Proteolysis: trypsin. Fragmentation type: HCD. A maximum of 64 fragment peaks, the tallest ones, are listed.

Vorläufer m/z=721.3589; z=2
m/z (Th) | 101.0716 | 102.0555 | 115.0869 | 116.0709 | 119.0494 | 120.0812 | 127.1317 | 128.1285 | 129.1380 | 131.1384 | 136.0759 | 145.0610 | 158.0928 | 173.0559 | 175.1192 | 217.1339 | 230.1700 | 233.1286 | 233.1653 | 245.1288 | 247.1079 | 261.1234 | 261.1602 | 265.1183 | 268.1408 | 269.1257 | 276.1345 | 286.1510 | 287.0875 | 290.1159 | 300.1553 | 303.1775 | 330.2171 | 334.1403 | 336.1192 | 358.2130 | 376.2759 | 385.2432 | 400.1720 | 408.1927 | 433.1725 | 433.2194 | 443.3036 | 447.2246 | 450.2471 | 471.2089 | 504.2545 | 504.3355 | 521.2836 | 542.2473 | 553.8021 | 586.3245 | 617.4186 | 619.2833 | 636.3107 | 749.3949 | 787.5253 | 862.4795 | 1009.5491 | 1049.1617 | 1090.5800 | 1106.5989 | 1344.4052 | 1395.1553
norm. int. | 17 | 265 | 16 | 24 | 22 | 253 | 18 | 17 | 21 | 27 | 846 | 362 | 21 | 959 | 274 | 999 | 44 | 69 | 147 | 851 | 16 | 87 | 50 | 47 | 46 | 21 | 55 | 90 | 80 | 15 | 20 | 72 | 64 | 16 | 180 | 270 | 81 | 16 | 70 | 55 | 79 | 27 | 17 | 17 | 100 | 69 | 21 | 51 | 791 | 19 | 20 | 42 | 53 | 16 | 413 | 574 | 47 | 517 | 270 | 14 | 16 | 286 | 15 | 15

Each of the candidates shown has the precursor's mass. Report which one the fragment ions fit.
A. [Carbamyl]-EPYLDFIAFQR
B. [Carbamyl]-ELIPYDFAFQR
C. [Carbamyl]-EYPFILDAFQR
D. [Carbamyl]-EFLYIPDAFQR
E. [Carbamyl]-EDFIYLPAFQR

C.

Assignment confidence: high, 99%
Peak annotations: 101.0716 Q immonium | 102.0555 E immonium | 120.0812 F immonium | 136.0759 Y immonium | 145.0610 a1 | 158.0928 y1-NH3 | 173.0559 b1 | 175.1192 y1 | 217.1339 int(PF-CO) | 233.1286 int(YP-CO) | 233.1653 int(FI-CO) | 245.1288 int(PF) | 261.1234 int(YP) | 261.1602 int(FI) | 276.1345 int(FQ) | 286.1510 y2-NH3 | 300.1553 int(LDA) | 303.1775 y2 | 334.1403 int(DAF) | 336.1192 b2 | 358.2130 int(PFI) | 408.1927 int(YPF) | 433.1725 b3 | 433.2194 y3-NH3 | 447.2246 int(LDAF) | 450.2471 y3 | 504.2545 y4-NH3 | 521.2836 y4 | 553.8021 y9^2+ | 586.3245 int(PFILD) | 619.2833 y5-NH3 | 636.3107 y5 | 749.3949 y6 | 862.4795 y7 | 1009.5491 y8 | 1106.5989 y9